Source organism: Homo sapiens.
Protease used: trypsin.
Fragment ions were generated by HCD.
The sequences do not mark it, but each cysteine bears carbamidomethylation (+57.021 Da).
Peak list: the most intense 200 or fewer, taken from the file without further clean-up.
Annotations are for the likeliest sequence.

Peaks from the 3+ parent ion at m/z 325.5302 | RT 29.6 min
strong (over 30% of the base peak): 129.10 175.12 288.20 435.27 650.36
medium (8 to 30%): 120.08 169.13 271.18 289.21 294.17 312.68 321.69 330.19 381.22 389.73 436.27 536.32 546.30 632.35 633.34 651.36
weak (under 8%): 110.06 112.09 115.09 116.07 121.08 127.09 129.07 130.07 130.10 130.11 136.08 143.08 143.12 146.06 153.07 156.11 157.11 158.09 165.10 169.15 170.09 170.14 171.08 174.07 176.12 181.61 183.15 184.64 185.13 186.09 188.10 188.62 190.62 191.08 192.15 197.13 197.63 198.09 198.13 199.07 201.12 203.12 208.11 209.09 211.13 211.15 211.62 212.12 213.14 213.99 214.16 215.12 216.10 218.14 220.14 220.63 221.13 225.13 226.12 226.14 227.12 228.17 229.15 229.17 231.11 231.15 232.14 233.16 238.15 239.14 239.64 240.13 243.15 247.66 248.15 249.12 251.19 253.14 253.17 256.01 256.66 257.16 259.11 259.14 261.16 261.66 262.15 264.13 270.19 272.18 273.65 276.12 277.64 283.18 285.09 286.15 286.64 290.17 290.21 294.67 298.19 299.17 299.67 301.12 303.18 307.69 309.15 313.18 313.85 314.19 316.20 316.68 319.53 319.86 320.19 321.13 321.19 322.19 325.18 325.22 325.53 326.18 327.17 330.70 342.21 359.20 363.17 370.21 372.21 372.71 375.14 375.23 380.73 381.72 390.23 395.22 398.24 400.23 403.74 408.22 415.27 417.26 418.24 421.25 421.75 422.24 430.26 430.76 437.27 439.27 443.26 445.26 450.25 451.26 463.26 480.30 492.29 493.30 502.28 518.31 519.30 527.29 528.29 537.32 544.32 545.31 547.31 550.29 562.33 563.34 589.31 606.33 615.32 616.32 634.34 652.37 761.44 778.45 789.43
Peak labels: 175.12 y1 +R; 288.20 y2 +L; 435.27 y3 +F; 218.14 y3^2; 536.32 y4 +T; 650.36 y5 +N; 778.45 y6 +K; 389.73 y6^2; 197.13 b2 +PV; 439.27 b4 +KN; 220.14 b4^2; 157.11 y1-H2O; 158.09 y1-NH3; 270.19 y2-H2O; 271.18 y2-NH3; 417.26 y3-H2O; 418.24 y3-NH3; 518.31 y4-H2O; 632.35 y5-H2O; 633.34 y5-NH3; 316.68 y5-H2O^2; 380.73 y6-H2O^2; 381.22 y6-NH3^2; 430.26 y7-H2O^2; 421.25 b4-H2O; 422.24 b4-NH3; 211.13 b4-H2O^2; 211.62 b4-NH3^2; 261.66 b5-H2O^2; 262.15 b5-NH3^2; 169.13 a2; 319.53 prec-H2O^3; 325.53 prec^3; 188.10 int NT-CO; 198.09 int NT-H2O; 216.10 int NT; 221.13 int TF-CO; 228.17 int VK; 231.11 int TF-H2O; 233.16 int FL-CO; 243.15 int KN; 249.12 int TF; 261.16 int FL; 342.21 int VKN; 363.17 int NTF; 443.26 int VKNT; 112.09 imm(R-NH3); 120.08 imm(F); 121.08 imm(F) 13C; 170.14 a2 13C; 176.12 y1 13C; 212.12 b4-NH3^2 13C; 229.17 int VK 13C; 272.18 y2-NH3 13C; 289.21 y2 13C; 290.21 y2 13C2; 319.86 prec-H2O^3 13C; 381.72 y6-NH3^2 13C; 390.23 y6^2 13C; 436.27 y3 13C; 437.27 y3 13C2; 537.32 y4 13C; 634.34 y5-NH3 13C; 651.36 y5 13C; 652.37 y5 13C2
Peptide: PVKNTFLR (99%)
Mods: none | Formula: C45H75N13O11 | Intensity explained: 63% | Bonds covered: 6 of 7 | Protein's organism: Homo sapiens